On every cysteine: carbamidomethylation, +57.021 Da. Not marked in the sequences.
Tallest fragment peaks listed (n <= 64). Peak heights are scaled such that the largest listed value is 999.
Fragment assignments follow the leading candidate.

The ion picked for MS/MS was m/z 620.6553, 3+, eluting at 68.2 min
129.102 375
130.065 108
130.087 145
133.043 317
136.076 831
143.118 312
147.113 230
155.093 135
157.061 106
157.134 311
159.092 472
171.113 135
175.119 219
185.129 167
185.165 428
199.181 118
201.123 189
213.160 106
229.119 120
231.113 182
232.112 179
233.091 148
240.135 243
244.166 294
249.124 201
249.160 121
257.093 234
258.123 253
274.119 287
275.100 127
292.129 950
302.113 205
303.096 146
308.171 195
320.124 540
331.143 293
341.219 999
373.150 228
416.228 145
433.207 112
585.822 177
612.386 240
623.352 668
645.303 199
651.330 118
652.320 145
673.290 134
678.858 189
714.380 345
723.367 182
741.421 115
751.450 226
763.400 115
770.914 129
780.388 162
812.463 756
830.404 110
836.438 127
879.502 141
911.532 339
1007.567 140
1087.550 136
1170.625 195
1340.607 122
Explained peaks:
| m/z | ion |
|---|---|
| 147.11 | y1 +K |
| 244.17 | y2 +P |
| 341.22 | y3 +P |
| 171.11 | y3(2+) |
| 623.35 | y6 +PGQ |
| 751.45 | y7 +K |
| 879.50 | y8 +Q |
| 1007.57 | y9 +Q |
| 1170.63 | y10 +Y |
| 585.82 | y10(2+) |
| 678.86 | y11(2+) +W |
| 714.38 | y12(2+) +A |
| 770.91 | y13(2+) +L |
| 157.06 | b1 +[Acetyl]-N |
| 320.12 | b2 +Y |
| 433.21 | b3 +L |
| 129.10 | y1-H2O |
| 130.09 | y1-NH3 |
| 302.11 | b2-H2O |
| 303.10 | b2-NH3 |
| 673.29 | b5-NH3 |
| 292.13 | a2 |
| 157.13 | internal-LA-CO |
| 185.13 | internal-LA |
| 258.12 | internal-AW |
| 136.08 | immonium Y |
| 159.09 | immonium W |
Peptide call: [Acetyl]-NYLAWYQQKPGQPPK
Assignment confidence: 0.75
Close rivals: -
Measured neutral mass: 1858.944 Da

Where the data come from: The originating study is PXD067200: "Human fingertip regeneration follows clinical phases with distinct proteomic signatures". Sample organism: Homo sapiens. Recorded for this sample: material: wound fluid; clinical group: fingertip amputation wound; treatment: silicone finger cap. Peptides were produced with trypsin as the protease. What were the spectra measured on? Q Exactive HF.